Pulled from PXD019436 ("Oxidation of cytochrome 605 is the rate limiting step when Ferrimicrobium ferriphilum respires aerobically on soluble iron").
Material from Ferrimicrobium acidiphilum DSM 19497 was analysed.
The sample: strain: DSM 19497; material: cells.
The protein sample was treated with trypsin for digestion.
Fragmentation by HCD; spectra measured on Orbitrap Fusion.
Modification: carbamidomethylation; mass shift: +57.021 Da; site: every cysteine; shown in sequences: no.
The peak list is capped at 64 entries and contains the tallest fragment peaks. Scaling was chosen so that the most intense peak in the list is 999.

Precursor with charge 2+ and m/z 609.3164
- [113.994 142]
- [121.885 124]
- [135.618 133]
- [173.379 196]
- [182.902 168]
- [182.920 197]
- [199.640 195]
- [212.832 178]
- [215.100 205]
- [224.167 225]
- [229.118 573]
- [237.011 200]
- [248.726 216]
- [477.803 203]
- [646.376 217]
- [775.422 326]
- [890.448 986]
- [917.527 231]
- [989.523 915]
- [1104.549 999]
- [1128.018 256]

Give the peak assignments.
y6 = 646.38; y7 = 775.42; y8 = 890.45; y9 = 989.52; y10 = 1104.55; b2 = 229.12

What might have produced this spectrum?
IDVN[+0.9840]EESGLIK
P(correct): 0.99

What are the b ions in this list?
b2.

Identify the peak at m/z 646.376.
m/z 646.376 is y6: the last 6 residues (ESGLIK), charge 1+.

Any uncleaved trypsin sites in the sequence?
Zero.